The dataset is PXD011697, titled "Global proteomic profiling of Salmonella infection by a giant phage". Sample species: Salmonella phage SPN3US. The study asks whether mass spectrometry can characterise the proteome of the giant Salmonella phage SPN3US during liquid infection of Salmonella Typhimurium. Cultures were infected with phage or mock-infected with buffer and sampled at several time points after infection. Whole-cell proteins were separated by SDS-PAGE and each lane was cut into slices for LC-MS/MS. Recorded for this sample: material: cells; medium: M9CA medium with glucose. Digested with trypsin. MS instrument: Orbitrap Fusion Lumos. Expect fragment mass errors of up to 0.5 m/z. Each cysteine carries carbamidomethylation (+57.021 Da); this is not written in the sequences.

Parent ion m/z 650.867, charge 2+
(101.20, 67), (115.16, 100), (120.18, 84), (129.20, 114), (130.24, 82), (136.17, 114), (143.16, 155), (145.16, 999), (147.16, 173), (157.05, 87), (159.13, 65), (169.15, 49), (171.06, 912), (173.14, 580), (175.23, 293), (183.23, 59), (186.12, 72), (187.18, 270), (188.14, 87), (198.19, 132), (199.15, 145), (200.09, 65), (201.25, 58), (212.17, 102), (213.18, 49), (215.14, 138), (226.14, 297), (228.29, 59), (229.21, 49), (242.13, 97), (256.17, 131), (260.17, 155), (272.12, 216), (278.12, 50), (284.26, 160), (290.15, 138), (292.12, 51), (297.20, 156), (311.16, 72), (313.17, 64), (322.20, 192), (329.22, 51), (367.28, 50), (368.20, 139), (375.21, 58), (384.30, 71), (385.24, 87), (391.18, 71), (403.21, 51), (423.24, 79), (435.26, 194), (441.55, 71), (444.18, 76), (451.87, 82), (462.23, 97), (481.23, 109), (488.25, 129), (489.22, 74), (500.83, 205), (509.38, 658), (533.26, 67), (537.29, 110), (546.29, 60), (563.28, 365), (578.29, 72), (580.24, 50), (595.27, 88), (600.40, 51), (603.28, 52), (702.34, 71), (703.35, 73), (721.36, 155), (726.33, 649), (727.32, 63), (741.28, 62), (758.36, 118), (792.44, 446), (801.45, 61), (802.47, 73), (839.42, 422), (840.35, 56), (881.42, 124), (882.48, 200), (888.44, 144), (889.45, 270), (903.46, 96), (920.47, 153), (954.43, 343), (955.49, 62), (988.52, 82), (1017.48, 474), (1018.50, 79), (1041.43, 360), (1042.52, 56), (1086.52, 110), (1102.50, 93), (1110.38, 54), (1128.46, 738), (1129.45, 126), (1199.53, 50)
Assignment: [Delta:H(2)C(2)]-SGLPQAALNYIK [probable]
PTMs: an acetaldehyde adduct on the N-terminus
Calculated mass: 1299.7187 Da
Cleavages seen: 9 of 11
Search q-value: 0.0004
Observed mass: 1299.719 Da
Stretches of unproven order: S1-G2, A7-L8
Labelled peaks:
129.20 y1-H2O
136.17 imm. Y
143.16 a2
147.16 y1
171.06 b2
242.13 y2-H2O
256.17 a3
260.17 y2
284.26 b3
423.24 y3
481.23 a5
509.38 b5 or y9 2+
537.29 y4
563.28 b6-NH3
580.24 b6
721.36 y6
792.44 y7
903.46 y8-NH3
920.47 y8
1017.48 y9
1018.50 y9 isotope
1041.43 b10
1042.52 b10 isotope